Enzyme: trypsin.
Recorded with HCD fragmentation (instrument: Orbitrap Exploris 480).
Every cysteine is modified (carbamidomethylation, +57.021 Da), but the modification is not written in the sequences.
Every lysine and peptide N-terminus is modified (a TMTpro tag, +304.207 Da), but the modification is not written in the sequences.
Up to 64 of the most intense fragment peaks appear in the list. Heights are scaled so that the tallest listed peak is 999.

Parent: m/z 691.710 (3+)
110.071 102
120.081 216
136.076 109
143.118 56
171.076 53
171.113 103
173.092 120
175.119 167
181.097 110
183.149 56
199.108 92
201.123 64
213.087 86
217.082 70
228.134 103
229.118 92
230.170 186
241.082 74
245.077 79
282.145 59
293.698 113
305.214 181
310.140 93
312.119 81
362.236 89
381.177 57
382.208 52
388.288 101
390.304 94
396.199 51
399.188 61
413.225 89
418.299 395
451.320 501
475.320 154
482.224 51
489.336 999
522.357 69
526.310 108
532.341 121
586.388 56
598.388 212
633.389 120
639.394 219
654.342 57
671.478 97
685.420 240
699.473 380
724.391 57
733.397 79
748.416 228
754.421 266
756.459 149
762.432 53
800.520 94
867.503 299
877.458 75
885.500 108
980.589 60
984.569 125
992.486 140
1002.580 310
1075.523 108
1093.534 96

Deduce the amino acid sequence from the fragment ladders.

Precursor m/z 691.710 at 3+ works out to 2072.108 Da neutral mass.

y-ion ladder, read starting at the C-terminus, from H2O plus a proton (19.018):
y1 175.119: +156.101 = R
y3 413.225: +238.106 = a gap, perhaps H + T
y4 526.310: +113.085 = L/I
y5 639.394: +113.084 = L/I
y6 754.421: +115.027 = D
y7 867.503: +113.082 = L/I
y8 980.589: +113.086 = L/I
The whole peptide (MH+) lies 1092.53 above the last y ion, matching a gap, left open

b series, read from the N-terminus, starting from a proton (1.007):
b1 362.236: +361.229 = G with the terminal +304.21
b2 475.320: +113.084 = L/I
b3 532.341: +57.021 = G
b4 633.389: +101.048 = T
b5 748.416: +115.027 = D
b6 877.458: +129.042 = E
b7 992.486: +115.028 = D
b8 1093.534: +101.048 = T

Sequence with mass gaps: GLGTDEDTLLDLL<gap 238.106>R. L = Leu or Ile.

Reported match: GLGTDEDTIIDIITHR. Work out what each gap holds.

- TH: calculated 238.107, observed 238.106
Calculated mass 2072.107 Da; observed 2072.108 Da.

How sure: almost certain, 99%
Fragment annotation: imm(H) (110.071), y1+ (175.119), whole tag (305.214), b1+ (362.236), y3-NH3+ (396.199), y3+ (413.225), b2+ (475.320), y4+ (526.310), b3+ (532.341), b4+ (633.389), y5+ (639.394), b5+ (748.416), y6+ (754.421), y7+ (867.503), b6+ (877.458), y8+ (980.589), b7+ (992.486), b8-H2O+ (1075.523), b8+ (1093.534)